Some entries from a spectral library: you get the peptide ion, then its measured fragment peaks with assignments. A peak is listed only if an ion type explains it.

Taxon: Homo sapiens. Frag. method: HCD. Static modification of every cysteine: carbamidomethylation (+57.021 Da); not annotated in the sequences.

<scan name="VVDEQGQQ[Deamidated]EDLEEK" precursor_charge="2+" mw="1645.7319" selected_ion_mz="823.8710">
<MZ>129.1019 130.0858 147.1126 171.1485 199.1436 215.1023 217.0818 240.0968 245.0760 258.1084 258.1438 259.0911 276.1539 314.1699 344.1452 355.1261 373.1340 387.1870 405.1970 415.2188 430.1551 443.2154 472.2038 518.2791 571.2673 593.7639 602.7665 633.3062 756.3533 762.3504 873.3791 885.3810 891.3914 1002.4296 1019.4618 1059.4570 1076.4714 1129.4586 1187.5039 1204.5310 1333.5652 1431.5862 1448.5930</MZ>
<y>23 70 95 739 363 35 81 35 342 33 97 32 190 367 82 24 205 131 147 37 73 148 137 213 98 87 42 234 25 226 67 23 308 77 135 76 1000 28 253 201 124 108 535</y>
<label>"y1-H2O" "y1-NH3" "y1" "a2" "b2" "internal VD" "internal DE-CO" "internal EQ-H2O" "internal DE" "internal EQ" "y2-H2O" "internal Q[Deamidated]E" "y2" "b3" "internal VDE" "internal DEQ-H2O" "internal DEQ" "y3-H2O" "y3" "a4" "internal DEQG" "b4" "internal VDEQ" "y4" "b5" "y10-H2O^2" "y10^2" "y5" "b7" "y6" "y7-H2O" "b8" "y7" "y8-NH3" "y8" "y9-NH3" "y9" "b10" "y10-NH3" "y10" "y11" "y12-NH3" "y12"</label>
</scan>
Assignment confidence: 99%

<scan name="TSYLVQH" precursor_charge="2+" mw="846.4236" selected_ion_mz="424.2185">
<MZ>110.0715 136.0757 156.0768 161.0920 171.0763 185.1660 189.0870 213.1596 223.1075 228.1344 249.1598 251.1022 266.1241 267.1080 277.1544 284.1354 334.1400 341.2185 352.1506 364.1869 376.2245 383.2037 496.2876 504.2809 659.3486 746.3799</MZ>
<y>220 1000 833 779 58 21 389 27 180 125 212 65 215 413 306 261 207 63 56 53 39 558 520 40 444 132</y>
<label>"imm. H" "imm. Y" "y1" "a2" "b2-H2O" "internal LV-CO" "b2" "internal LV" "internal SY-CO" "internal VQ" "internal YL-CO" "internal SY" "y2-H2O" "y2-NH3" "internal YL" "y2" "b3-H2O" "internal LVQ" "b3" "internal SYL" "internal YLV" "y3" "y4" "internal YLVQ" "y5" "y6"</label>
</scan>
Assignment confidence: 99%

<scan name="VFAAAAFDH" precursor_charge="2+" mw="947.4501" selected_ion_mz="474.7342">
<MZ>110.0722 115.0875 120.0816 143.0824 156.0776 214.1198 219.1501 247.1451 253.0942 271.1048 285.1570 290.1516 318.1834 334.1427 400.1676 405.1783 418.1754 489.2116 542.2359 560.2482 613.2783 631.2859 684.3106 702.3238</MZ>
<y>126 55 1000 75 483 98 922 481 156 305 69 81 133 65 27 22 157 156 32 177 25 201 33 363</y>
<label>"imm. H" "internal AA-CO" "imm. F" "internal AA" "y1" "internal AAA" "a2" "b2" "y2-H2O" "y2" "internal AAAA" "internal FAA" "b3" "internal AFD" "y3-H2O" "internal AAFD" "y3" "y4" "y5-H2O" "y5" "y6-H2O" "y6" "y7-H2O" "y7"</label>
</scan>
Assignment confidence: 99%